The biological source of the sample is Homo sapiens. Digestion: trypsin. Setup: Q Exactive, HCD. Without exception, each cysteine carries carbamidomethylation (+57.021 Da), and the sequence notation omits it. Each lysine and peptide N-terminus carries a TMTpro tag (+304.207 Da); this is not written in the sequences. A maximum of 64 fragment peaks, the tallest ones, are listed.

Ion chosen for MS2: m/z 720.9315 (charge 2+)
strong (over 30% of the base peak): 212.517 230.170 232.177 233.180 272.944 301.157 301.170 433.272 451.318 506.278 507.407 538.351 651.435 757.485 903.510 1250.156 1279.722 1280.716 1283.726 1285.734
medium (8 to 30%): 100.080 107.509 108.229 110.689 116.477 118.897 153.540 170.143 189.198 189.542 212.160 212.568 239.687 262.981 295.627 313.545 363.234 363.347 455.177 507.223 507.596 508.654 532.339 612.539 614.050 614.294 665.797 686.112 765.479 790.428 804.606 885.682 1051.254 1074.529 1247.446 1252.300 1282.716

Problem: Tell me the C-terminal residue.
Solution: Lysine [K].

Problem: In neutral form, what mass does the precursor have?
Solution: In daltons, 1439.848, from (m/z − 1.00728) × 2.

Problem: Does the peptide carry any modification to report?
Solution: No modifications to list.

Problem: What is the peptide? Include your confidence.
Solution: QVEELSK (prob. 95%)

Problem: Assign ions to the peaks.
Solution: y1+ at 451.318, y2+ at 538.351, y3+ at 651.435, b1+ at 433.272, b2+ at 532.339, b4+ at 790.428, b5+ at 903.510

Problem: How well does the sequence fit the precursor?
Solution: m/z (calc) = 720.9313; error = +0.2 ppm.